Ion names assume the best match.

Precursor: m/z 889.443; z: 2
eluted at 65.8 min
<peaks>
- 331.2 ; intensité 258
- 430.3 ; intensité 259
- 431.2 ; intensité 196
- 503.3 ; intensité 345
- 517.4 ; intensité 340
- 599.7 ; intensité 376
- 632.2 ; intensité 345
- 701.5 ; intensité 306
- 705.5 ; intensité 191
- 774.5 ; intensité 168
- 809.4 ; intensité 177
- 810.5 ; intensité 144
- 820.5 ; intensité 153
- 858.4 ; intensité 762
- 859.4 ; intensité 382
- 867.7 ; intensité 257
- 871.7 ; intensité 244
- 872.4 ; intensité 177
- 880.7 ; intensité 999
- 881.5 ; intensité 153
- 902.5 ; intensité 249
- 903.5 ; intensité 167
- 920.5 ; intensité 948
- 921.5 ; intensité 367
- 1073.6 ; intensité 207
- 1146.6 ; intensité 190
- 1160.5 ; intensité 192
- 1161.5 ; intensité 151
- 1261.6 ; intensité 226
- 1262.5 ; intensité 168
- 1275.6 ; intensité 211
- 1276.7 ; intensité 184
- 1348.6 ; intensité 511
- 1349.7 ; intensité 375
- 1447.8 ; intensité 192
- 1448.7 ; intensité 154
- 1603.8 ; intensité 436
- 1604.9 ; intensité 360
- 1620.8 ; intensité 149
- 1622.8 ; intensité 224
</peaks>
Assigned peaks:
- y4+, 503.3
- y5+, 632.2
- y7+, 858.4
- y9+, 1073.6
- y10+, 1160.5
- y11+, 1261.6
- y12+, 1348.6
- y13+, 1447.8
- b1+, 331.2
- b2+, 430.3
- b3+, 517.4
- b5+, 705.5
- b7+, 920.5
- b9+, 1146.6
- b10+, 1275.6
- b13+, 1603.8
- b6-H2O+, 774.5
- b7-H2O+, 902.5
- parent-H2O++, 880.7
- y7+ isotope, 859.4
- b7+ isotope, 921.5
- y10+ isotope, 1161.5
- y11+ isotope, 1262.5
- b10+ isotope, 1276.7
- y12+ isotope, 1349.7
- y13+ isotope, 1448.7
- b13+ isotope, 1604.9
Best candidate: [+229.1629]-TVSTSSQPEENVDR
Confidence: 99%
Other contenders: n/a
PTMs: a TMT 6/10/11-plex tag on the N-terminus
Calculated monoisotopic mass: 1776.8693 Da
Organism: Homo sapiens
Order not shown by the fragments: S6-Q7, P8-E9, N11-D13

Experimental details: organism=Homo sapiens. Protein cleavage by trypsin. Acquired on Orbitrap Fusion with CID. Expect fragment mass errors of up to 0.5 m/z.